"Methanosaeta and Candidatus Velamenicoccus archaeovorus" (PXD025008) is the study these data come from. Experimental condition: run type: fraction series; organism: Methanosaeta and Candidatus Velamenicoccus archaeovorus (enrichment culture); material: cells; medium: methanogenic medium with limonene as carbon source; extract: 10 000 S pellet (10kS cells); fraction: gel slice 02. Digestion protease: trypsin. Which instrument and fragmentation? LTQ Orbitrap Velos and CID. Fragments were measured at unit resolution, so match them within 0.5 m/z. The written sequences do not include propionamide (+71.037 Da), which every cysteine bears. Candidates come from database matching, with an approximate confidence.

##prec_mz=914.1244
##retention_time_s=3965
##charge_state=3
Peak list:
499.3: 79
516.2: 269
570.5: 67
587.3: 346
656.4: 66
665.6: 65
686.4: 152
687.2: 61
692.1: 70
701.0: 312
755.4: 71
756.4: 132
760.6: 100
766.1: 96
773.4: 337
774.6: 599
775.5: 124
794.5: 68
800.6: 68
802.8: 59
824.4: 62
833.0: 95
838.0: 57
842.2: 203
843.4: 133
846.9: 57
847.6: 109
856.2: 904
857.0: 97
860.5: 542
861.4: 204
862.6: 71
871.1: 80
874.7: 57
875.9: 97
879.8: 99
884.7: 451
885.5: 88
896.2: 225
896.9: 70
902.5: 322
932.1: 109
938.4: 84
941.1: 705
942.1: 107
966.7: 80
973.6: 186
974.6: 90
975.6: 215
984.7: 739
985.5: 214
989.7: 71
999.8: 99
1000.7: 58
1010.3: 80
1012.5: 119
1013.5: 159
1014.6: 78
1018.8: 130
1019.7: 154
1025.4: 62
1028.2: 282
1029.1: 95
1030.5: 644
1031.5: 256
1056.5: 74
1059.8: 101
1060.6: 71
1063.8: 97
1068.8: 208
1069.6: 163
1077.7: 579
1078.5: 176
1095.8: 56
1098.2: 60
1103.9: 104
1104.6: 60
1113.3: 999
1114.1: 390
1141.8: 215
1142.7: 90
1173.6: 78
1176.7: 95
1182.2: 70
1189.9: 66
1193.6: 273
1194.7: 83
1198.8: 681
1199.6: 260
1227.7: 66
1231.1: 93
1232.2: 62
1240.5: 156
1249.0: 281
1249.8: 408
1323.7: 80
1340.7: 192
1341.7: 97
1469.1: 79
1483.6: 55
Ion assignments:
* 516.2 = y(5)+
* 587.3 = y(6)+
* 686.4 = y(7)+
* 773.4 = y(8)+
* 860.5 = y(9)+
* 973.6 = y(10)+
* 1030.5 = y(11)+
* 1193.6 = y(12)+
* 1340.7 = y(13)+
* 701.0 = b(13)++
* 774.6 = b(14)++
* 856.2 = b(15)++
* 884.7 = b(16)++
* 941.1 = b(17)++
* 984.7 = b(18)++
* 1028.2 = b(19)++
* 1077.7 = b(20)++
* 1113.3 = b(21)++
* 1141.8 = b(22)++
* 1198.8 = b(23)++
* 1249.0 = b(24)++
* 499.3 = y(5)-NH3+
* 755.4 = y(8)-H2O+
* 756.4 = y(8)-NH3+
* 843.4 = y(9)-NH3+
* 1012.5 = y(11)-H2O+
* 1013.5 = y(11)-NH3+
* 1323.7 = y(13)-NH3+
* 846.9 = b(15)-H2O++
* 932.1 = b(17)-H2O++
* 975.6 = b(18)-H2O++
* 1199.6 = y(23)++ or b(11)-NH3+
* 687.2 = y(7)+ iso1
* 861.4 = y(9)+ iso1
* 974.6 = y(10)+ iso1
* 1014.6 = y(11)-NH3+ iso1
* 1031.5 = y(11)+ iso1
* 1194.7 = y(12)+ iso1
* 1341.7 = y(13)+ iso1
Candidate: NIDKDHSGVYSLAFYGLSSVAGNTPK (prob. 99%)
Mods: none
Mass error: +0.4 ppm
Share of listed intensity explained: 64%
Cleavages seen: 12 of 25
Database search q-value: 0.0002
Precursor neutral mass: 2739.351 Da
Residues whose order the peaks leave open: N1-A13, P25-K26